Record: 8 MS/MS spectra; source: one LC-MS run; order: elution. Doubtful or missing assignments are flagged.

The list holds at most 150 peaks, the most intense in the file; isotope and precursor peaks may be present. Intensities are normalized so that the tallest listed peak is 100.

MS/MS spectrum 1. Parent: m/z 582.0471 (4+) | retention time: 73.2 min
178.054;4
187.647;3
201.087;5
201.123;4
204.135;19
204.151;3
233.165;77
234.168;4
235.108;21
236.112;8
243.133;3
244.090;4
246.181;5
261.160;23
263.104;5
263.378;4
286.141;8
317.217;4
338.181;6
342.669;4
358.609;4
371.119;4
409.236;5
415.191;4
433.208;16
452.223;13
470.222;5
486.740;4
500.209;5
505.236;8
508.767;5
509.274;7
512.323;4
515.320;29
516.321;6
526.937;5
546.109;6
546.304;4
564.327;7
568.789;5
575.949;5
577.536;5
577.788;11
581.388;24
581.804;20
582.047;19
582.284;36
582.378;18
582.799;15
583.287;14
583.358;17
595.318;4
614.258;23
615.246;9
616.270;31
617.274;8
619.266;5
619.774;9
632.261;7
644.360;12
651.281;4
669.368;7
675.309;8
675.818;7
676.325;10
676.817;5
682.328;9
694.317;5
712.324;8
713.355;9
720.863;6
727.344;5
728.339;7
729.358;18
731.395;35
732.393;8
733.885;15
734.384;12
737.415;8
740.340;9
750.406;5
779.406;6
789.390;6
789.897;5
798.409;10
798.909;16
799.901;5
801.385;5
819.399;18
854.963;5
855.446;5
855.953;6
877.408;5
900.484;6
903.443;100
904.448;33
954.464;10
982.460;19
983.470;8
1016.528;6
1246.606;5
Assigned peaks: y2 +VK at 246.18, y6 at 737.42, y7 +Y at 900.48, y11^2+ at 669.37, y12^2+ +E at 733.89, y13^2+ +E at 798.41, y14^2+ +L at 854.96, b5 at 616.27, b6 +L at 729.36, y13-H2O^2+ at 789.39, b6-NH3 at 712.32, p-NH3^4+ at 577.54, p-NH3^4+ isotope at 577.79, b5 isotope at 617.27, y12^2+ isotope at 734.38, y13-H2O^2+ isotope at 789.90, y13^2+ isotope at 798.91
Proposed peptide: ERDSQLEETKAHYTNLYVK at M+1
Certainty: probable

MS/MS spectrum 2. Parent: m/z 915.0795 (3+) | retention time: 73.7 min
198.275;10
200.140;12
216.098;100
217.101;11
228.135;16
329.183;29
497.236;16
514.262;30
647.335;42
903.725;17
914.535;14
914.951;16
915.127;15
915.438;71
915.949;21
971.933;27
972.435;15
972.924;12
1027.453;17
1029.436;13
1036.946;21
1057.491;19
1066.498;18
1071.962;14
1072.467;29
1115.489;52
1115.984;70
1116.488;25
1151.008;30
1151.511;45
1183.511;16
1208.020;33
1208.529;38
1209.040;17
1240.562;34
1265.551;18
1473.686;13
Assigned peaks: y6 at 647.34, y12 at 1240.56, y18^2+ at 971.93, y20^2+ +AE at 1071.96, y21^2+ +S at 1115.49, y22^2+ +A at 1151.01, y23^2+ +N at 1208.02, b2 +TN at 216.10, b3 +L at 329.18, b5 +NA at 514.26, y19-H2O^2+ at 1027.45, y21-H3PO4^2+ at 1066.50, b5-NH3 at 497.24, b11-NH3 at 1072.47, internal-NL-CO at 200.14, internal-NL at 228.14, b2 isotope at 217.10, y18^2+ isotope at 972.44, y21^2+ isotope at 1115.98, y21^2+ 2nd isotope at 1116.49, y22^2+ isotope at 1151.51, y23^2+ isotope at 1208.53, y23^2+ 2nd isotope at 1209.04
Proposed peptide: TNLNASAESNSVEWGPGKSS[Phospho]PSTQSK
Certainty: likely
Lower-ranked matches: TNLNASAESNSVEWGPGKS[Phospho]SPSTQSK (unlikely)
Too few site-determining ions to place the modification firmly.

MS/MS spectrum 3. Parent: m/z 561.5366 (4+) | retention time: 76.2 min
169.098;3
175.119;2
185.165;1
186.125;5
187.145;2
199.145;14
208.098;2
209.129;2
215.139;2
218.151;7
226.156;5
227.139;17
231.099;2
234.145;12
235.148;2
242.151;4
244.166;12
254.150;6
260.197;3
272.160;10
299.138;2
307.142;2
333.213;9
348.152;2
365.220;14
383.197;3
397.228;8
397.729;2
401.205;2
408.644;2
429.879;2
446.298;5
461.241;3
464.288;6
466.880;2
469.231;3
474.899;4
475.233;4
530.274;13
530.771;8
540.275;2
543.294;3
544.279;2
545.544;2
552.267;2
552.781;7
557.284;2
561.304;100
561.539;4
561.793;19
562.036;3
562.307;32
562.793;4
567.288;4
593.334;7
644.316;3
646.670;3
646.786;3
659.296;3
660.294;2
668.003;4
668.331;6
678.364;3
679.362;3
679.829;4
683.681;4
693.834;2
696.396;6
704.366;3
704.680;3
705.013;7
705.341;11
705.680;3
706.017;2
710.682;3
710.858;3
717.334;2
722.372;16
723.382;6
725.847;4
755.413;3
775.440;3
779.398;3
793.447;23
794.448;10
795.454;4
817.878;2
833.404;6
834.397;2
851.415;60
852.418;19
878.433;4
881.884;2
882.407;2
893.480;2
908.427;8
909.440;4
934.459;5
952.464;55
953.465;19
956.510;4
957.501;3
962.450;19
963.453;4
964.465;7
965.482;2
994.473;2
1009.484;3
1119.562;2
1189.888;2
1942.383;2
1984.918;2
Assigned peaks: nothing assigned
Proposed peptide: none found

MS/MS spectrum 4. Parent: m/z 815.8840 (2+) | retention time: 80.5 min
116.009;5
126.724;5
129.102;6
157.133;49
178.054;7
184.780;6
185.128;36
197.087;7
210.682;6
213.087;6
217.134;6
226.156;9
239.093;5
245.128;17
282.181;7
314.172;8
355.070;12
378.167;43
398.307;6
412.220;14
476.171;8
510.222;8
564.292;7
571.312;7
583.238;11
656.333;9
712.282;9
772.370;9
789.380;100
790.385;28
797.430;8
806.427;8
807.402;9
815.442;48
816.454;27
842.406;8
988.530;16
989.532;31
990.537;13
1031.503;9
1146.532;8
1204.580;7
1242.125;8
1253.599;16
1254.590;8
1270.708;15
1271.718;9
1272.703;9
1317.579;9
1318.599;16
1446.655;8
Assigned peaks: y3 +PFD at 378.17, y7 at 789.38, y9 +EI at 1031.50, y10 +D at 1146.53, y12 +NG at 1317.58, y13 +E at 1446.66, b2 +AI at 185.13, b3 +E at 314.17, b12 at 1253.60, b6-NH3 at 583.24, b7-NH3 at 712.28, a2 at 157.13, internal-PF-CO at 217.13, internal-PK at 226.16, internal-PF at 245.13, internal-PKGE at 412.22, y7 isotope at 790.39
Proposed peptide: AIENGDEIPKGEPFD
Certainty: probable

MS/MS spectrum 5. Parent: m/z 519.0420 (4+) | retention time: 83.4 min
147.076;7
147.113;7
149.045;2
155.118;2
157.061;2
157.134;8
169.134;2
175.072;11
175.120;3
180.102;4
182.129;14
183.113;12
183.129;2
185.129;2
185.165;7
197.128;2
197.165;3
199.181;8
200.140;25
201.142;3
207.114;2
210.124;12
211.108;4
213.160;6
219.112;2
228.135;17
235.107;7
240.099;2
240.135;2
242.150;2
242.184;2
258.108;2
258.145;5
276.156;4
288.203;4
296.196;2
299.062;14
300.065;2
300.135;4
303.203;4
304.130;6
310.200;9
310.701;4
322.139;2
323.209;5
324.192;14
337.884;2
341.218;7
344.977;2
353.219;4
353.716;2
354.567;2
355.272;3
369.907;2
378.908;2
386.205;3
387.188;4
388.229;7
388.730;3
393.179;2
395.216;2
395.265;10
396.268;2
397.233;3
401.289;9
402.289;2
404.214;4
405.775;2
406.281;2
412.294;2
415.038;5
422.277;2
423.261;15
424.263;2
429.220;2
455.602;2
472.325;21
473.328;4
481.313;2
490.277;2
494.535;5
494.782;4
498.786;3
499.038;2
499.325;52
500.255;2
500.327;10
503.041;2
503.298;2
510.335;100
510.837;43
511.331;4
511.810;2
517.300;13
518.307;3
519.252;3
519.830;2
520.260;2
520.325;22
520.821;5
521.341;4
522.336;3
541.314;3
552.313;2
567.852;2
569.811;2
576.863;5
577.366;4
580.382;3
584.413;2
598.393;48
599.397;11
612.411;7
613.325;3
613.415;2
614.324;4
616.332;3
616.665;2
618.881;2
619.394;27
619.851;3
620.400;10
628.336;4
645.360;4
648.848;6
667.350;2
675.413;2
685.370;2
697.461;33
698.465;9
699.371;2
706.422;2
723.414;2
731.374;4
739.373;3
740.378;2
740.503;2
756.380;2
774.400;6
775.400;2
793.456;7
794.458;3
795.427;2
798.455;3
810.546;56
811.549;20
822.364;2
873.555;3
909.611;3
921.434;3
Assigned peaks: y1 +K at 147.11, y2 +E at 276.16, y3 +Q at 404.21, y4 +L at 517.30, y5 +Q at 645.36, y6 +E at 774.40, y7 +M[Oxidation] at 921.43, y11^2+ at 731.37, b2 +KL at 242.18, b3 +I at 355.27, b4 +G at 412.29, b5 +S at 499.33, b6 +I at 612.41, b7 +K at 740.50, b10^2+ +PW[Oxidation]L at 576.86, y2-H2O at 258.15, y3-H2O at 386.21, y3-NH3 at 387.19, y5-NH3 at 628.34, b3-H2O^2+ at 169.13, b4-NH3 at 395.27, b5-H2O at 481.31, b9-NH3^2+ at 511.81, b10-H2O^2+ at 567.85, a6 at 584.41, p-CH4SO^4+ at 503.04, b4-NH3 isotope at 396.27, b5 isotope at 500.33, y4 isotope at 518.31, b10^2+ isotope at 577.37, b6 isotope at 613.42, y6 isotope at 775.40
Proposed peptide: KLIGSIKPW[Oxidation]LM[Oxidation]EQLQEK
Certainty: likely

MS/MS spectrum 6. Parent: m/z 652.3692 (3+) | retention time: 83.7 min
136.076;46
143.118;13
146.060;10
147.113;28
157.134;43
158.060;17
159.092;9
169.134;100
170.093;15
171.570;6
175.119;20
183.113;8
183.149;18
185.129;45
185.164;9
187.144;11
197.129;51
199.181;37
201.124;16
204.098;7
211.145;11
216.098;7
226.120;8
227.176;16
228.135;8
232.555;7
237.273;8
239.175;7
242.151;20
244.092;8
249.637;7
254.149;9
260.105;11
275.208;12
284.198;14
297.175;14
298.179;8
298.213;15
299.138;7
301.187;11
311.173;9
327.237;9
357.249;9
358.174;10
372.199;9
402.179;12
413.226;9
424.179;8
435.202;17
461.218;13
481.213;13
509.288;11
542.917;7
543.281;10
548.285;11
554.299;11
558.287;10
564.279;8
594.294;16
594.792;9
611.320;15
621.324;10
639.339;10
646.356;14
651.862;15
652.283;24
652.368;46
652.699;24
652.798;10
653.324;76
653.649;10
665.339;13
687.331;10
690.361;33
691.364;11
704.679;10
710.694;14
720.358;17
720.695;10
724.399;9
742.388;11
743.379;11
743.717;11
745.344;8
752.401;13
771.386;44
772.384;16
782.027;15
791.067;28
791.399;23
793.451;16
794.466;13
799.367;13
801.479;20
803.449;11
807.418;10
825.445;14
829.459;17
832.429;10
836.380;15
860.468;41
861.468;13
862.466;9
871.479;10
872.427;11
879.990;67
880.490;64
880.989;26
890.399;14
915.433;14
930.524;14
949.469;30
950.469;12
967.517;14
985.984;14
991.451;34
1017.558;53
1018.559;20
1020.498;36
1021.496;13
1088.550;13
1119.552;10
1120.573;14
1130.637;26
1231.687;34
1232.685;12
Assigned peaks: y1 +K at 147.11, y2 +K at 275.21, y7 at 801.48, y8 +E at 930.52, y9 +S at 1017.56, y9^2+ at 509.29, y10 +L at 1130.64, y11 +T at 1231.69, y16^2+ at 829.46, y17^2+ +T at 879.99, b2 +PV at 197.13, b6 at 554.30, b7 +G at 611.32, b8 +I at 724.40, b9 +T at 825.45, y17-NH3^2+ at 871.48, b7-NH3 at 594.29, a2 at 169.13, p-H2O^3+ at 646.36, p^3+ at 652.37, internal-TGAQ at 358.17, p^3+ isotope at 652.70, y17^2+ isotope at 880.49, y17^2+ 2nd isotope at 880.99, y9 isotope at 1018.56, y11 isotope at 1232.69
Proposed peptide: PVTGAQGITLSEGNEILKK
Certainty: confident

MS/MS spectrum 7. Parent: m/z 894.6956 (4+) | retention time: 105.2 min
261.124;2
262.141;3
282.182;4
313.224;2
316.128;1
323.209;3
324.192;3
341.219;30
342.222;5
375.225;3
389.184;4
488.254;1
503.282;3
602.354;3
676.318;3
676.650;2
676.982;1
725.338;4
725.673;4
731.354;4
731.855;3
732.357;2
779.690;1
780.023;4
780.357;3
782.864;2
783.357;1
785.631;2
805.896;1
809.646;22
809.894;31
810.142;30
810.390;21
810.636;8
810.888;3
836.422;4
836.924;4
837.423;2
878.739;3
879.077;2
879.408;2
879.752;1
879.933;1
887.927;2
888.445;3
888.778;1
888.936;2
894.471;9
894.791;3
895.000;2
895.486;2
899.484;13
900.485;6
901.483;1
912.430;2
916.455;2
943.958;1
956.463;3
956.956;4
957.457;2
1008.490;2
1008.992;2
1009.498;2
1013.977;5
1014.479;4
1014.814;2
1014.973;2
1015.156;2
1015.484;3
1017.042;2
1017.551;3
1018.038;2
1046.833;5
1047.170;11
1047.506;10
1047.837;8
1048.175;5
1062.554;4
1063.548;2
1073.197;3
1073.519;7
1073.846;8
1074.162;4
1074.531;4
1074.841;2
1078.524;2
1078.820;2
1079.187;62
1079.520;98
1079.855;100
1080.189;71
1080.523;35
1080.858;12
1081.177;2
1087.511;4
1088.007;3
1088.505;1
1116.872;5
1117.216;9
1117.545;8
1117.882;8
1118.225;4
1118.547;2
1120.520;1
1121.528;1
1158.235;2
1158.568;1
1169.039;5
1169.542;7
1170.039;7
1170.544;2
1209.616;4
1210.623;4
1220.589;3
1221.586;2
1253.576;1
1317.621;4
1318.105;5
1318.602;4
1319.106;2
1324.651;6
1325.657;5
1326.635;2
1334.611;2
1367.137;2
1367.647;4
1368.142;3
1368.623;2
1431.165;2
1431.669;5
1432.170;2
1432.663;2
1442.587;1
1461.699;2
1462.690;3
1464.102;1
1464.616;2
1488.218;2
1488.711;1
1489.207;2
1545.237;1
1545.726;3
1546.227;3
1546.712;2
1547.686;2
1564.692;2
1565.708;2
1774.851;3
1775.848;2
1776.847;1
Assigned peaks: y2 +DK at 262.14, y3 +L at 375.23, y4 +Q at 503.28, y5 +V at 602.35, y8 +PAE at 899.48, y9 +Y at 1062.55, y10 +F at 1209.62, y11 +D at 1324.65, y12 +H at 1461.70, y12^2+ at 731.35, y14^2+ +PI at 836.42, y15^2+ +S at 879.93, y16^2+ +Q at 943.96, y17^2+ +E at 1008.49, y27^3+ at 1079.19, y27^4+ at 809.65, y28^3+ +I at 1116.87, b3 +NLI at 341.22, y22-NH3^2+ at 1317.62, b3-H2O at 323.21, b3-NH3 at 324.19, a3 at 313.22, b3 isotope at 342.22, y12^2+ isotope at 731.86, y12^2+ 2nd isotope at 732.36, y27^4+ isotope at 809.89, y27^4+ 2nd isotope at 810.14, y27^4+ 3rd isotope at 810.39, y14^2+ isotope at 836.92, y14^2+ 2nd isotope at 837.42, y8 isotope at 900.49, y8 2nd isotope at 901.48, y17^2+ isotope at 1008.99, y17^2+ 2nd isotope at 1009.50, y27^3+ isotope at 1079.52, y27^3+ 2nd isotope at 1079.86, y27^3+ 3rd isotope at 1080.19, y10 isotope at 1210.62, y11 isotope at 1325.66, y12 isotope at 1462.69
Proposed peptide: NLIP[Oxidation]PAFRPLM[Oxidation]YDEQSPIHDFYPAEVQLDK
Certainty: unlikely
Lower-ranked matches: NLIPP[Oxidation]AFRPLM[Oxidation]YDEQSPIHDFYPAEVQLDK (unlikely); NLIPPAFRP[Oxidation]LM[Oxidation]YDEQSPIHDFYPAEVQLDK (unlikely)
Too few site-determining ions to place the modification firmly.

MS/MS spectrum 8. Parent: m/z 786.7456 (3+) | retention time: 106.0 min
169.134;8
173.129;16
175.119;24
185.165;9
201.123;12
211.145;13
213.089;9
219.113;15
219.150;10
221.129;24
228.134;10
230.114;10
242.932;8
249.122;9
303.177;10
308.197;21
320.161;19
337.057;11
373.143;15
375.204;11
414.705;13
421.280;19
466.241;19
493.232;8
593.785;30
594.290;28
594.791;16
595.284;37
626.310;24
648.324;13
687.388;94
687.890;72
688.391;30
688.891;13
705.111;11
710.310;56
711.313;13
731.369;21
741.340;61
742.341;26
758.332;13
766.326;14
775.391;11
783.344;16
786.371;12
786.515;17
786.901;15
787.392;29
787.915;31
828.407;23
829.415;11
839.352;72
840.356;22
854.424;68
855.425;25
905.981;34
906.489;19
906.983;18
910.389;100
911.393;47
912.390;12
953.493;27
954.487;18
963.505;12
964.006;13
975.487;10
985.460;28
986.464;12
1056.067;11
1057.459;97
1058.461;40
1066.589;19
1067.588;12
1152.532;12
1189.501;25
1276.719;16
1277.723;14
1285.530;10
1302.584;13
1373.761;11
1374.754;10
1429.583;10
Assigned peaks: y6 at 626.31, y7 +N[Deamidated] at 741.34, y8 +L at 854.42, y9 +V at 953.49, y12 +PLL at 1276.72, y13 +P at 1373.76, y13^2+ at 687.39, b2 +SL at 201.12, b7 at 758.33, b9 +LN at 985.46, a2 at 173.13, internal-PPL at 308.20, internal-PPLL at 421.28, y13^2+ isotope at 687.89, y13^2+ 2nd isotope at 688.39, y13^2+ 3rd isotope at 688.89, y7 isotope at 742.34, y8 isotope at 855.43, b9 isotope at 986.46, y12 isotope at 1277.72, y13 isotope at 1374.75
Proposed peptide: SLNNDDVLNPPLLVLN[Deamidated]GFSTSK
Certainty: probable

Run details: The sample under study is from Saccharomyces cerevisiae. The study asks how nucleocytoplasmic shuttling of the yeast mRNA decay factor Xrn1, imported by the karyopherin Kap120 through two nuclear localization sequences, controls mRNA synthesis and decay. Proteomics runs profile the interactome of FLAG-tagged Xrn1 purified from yeast. The sample: treatment: anti-FLAG pull-down (bait Xrn1-FLAG); extract: SDS-PAGE in-gel tryptic digest. The peptides result from digestion with trypsin. Measured on Q Exactive (HCD).